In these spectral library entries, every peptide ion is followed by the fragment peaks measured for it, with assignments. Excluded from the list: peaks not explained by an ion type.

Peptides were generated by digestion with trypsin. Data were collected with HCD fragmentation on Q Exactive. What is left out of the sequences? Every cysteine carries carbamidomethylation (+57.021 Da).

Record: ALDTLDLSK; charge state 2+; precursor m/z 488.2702
84.081/5 [imm K-NH3] 86.096/91 [imm L/I] 129.102/6 [y1-H2O+] 147.113/8 [y1+] 157.134/100 [a2+] 185.128/21 [b2+] 201.123/4 [int(LS)] 216.136/3 [y2-H2O+] 217.081/7 [int(DT)] 229.119/4 [int(LD)]
234.145/8 [y2+] 300.153/4 [b3+] 330.164/4 [int(LDT)] 347.228/8 [y3+] 445.194/11 [int(DTLD)] 462.254/9 [y4+] 575.340/6 [y5+] 676.388/10 [y6+] 773.404/6 [y7-H2O+] 791.413/24 [y7+]
Estimated confidence: 0.99

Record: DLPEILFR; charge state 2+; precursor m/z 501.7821
70.065/100 [imm P] 86.096/42 [imm L/I] 201.123/97 [a2+] 229.118/12 [b2+] 340.185/14 [int(LPE)] 387.729/57 [y6++] 435.269/18 [y3+] 548.356/53 [y4+] 677.397/44 [y5+] 774.448/41 [y6+]
Estimated confidence: 0.90

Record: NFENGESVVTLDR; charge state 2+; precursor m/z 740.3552
102.055/39 [imm E] 120.081/58 [imm F] 175.120/51 [y1+] 234.124/100 [a2+] 262.119/55 [b2+] 277.117/18 [int(FE)] 391.161/27 [b3+] 504.277/42 [y4+] 603.349/47 [y5+] 789.444/49 [y7+]
975.504/31 [y9+] 1089.557/55 [y10+] 1201.568/20 [y11-NH3+] 1218.587/26 [y11+]
Estimated confidence: 0.99

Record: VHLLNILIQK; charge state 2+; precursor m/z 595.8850
84.044/10 [imm Q-NH3] 84.081/19 [imm K-NH3] 86.096/100 [imm L/I] 101.071/12 [imm Q] 110.072/22 [imm H] 129.102/20 [y1-H2O+] 130.086/15 [y1-NH3+] 147.113/18 [y1+] 237.135/54 [b2+] 258.144/16 [y2-NH3+]
341.217/15 [int(LLN)] 350.218/21 [b3+] 454.302/14 [int(LLNI)] 546.350/17 [y9++] 690.424/16 [b6+] 954.630/25 [y8+]
Estimated confidence: 0.99

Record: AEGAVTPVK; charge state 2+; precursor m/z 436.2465
70.065/15 [imm P] 72.081/18 [imm V] 74.060/6 [imm T] 84.044/11 [imm E-H2O] 84.081/8 [imm K-NH3] 102.055/37 [imm E] 129.102/14 [y1-H2O+] 147.113/15 [y1+] 173.092/100 [a2+] 197.128/7 [int(PV)]
201.087/39 [b2+] 329.183/9 [int(GAVT)] 343.233/35 [y3+] 444.281/18 [y4+] 671.409/35 [y7+]
Estimated confidence: 0.99